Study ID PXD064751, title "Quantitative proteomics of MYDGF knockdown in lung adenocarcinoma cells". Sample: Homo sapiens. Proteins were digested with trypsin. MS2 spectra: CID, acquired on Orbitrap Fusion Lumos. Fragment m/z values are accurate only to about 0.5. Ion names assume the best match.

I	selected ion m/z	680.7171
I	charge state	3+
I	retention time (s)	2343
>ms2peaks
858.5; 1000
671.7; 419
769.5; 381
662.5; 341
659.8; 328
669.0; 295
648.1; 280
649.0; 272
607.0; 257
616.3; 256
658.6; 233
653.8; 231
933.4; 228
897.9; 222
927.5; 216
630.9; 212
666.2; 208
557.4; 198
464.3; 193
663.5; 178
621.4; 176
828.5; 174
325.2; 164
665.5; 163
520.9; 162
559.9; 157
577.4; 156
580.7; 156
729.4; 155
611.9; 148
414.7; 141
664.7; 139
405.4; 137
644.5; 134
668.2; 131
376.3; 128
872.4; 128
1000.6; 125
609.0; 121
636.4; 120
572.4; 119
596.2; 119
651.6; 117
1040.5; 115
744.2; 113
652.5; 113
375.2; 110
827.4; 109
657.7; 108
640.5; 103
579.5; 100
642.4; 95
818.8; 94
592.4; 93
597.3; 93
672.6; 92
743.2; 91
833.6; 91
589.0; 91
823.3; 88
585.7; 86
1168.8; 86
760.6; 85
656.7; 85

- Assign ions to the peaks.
  375.2 y3, 744.2 y6, 872.4 y7, 1000.6 y8, 557.4 y9^2+, 607.0 y10^2+, 656.7 y11^2+, 729.4 b4, 828.5 b5, 927.5 b6, 1040.5 b7, 520.9 b7^2+, 1168.8 b8, 769.5 b11^2+, 833.6 b12^2+, 897.9 b13^2+, 933.4 b14^2+, 616.3 y5 or b3

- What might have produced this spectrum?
  [TMT6plex]-EQEIVVLQQQLQEAR - 99%

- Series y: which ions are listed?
  y3, y6, y7, y8, y9, y10 and y11.

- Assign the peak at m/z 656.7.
  Peak m/z 656.7 -> y11^2+: the last 11 residues (VVLQQQLQEAR), charge 2+.